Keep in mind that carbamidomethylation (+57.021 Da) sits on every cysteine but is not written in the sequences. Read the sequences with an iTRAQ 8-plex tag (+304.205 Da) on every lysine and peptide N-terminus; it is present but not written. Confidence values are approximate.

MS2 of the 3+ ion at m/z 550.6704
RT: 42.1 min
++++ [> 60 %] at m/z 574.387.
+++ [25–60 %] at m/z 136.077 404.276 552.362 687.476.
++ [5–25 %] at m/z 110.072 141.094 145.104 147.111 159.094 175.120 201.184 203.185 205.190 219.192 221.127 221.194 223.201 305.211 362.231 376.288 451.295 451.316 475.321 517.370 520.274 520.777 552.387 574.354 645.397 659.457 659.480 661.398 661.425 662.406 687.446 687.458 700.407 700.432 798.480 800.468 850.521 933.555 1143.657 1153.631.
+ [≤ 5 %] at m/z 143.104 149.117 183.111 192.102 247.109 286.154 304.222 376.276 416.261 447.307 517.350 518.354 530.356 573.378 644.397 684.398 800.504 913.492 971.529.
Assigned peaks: [(451.316, "y1 +K"), (552.362, "y2 +T"), (800.468, "y4 +TF"), (404.276, "b1 +V"), (517.370, "b2 +L"), (574.387, "b3 +G"), (687.476, "b4 +I"), (850.521, "b5 +Y"), (933.555, "b6-H2O"), (376.288, "a1"), (136.077, "immonium Y"), (305.211, "whole tag")]
Plausible peptides:
1) VLGIYTFTK (confident, 99%)
Share of listed intensity explained: 46%
Protein: UBR-type domain-containing protein (UBR4, A0ABI7ZK53)
Protein's organism: Felis catus
Precursor neutral mass: 1648.989 Da
Order not fixed by the main ion series: T6-F7

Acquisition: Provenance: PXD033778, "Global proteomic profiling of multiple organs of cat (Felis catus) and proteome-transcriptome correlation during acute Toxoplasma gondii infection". Derived from Felis catus. Recorded for this sample: time: 7 days post-infection. The protease here was trypsin. The mass spectrometer was TripleTOF 5600.